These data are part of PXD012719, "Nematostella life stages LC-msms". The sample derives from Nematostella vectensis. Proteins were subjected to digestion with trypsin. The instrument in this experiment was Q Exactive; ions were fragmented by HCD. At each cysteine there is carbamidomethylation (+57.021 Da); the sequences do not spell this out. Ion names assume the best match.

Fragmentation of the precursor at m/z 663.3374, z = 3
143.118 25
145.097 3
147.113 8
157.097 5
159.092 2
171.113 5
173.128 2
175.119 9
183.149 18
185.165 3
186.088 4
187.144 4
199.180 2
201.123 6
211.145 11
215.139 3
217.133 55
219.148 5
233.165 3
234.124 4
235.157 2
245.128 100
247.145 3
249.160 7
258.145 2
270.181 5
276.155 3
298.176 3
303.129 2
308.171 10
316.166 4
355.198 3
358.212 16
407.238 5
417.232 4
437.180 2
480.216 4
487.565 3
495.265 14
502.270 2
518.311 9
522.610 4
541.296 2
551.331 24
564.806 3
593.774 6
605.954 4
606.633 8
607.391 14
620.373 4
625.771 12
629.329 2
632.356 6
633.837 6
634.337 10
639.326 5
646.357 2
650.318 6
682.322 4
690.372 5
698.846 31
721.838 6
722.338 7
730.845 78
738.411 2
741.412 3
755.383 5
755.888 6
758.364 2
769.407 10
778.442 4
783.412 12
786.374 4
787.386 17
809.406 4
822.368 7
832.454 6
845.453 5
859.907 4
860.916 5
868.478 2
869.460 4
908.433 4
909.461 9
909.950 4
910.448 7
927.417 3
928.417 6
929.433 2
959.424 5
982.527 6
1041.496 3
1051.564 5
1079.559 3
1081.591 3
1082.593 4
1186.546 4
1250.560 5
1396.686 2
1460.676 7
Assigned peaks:
y1 147.113
y2 276.155
y5 650.318
y7 822.368
y8 959.424
y8^2+ 480.216
y11^2+ 625.771
y12^2+ 682.322
y13 1460.676
y13^2+ 730.845
y14^2+ 787.386
y15^2+ 860.916
y16^3+ 606.633
b2 171.113
y2-18 258.145
y7-64 758.364
y11-64 1186.546
y11-64^2+ 593.774
y13-64 1396.686
y13-64^2+ 698.846
y13-18^2+ 721.838
y13-17^2+ 722.338
y14-64^2+ 755.383
a2 143.118
int(PIS) 298.176
int(PISG) 355.198
int(PFI) 358.212
int(PISGFH) 639.326
y14-64^2+ isotope 755.888
Peptide: AVPFIPISGFHGDNM(ox)LEK
Chance of being right: 0.99
PTMs: oxidation on M15
Theoretical neutral mass: 1986.9873 Da
Share of listed intensity explained: 36%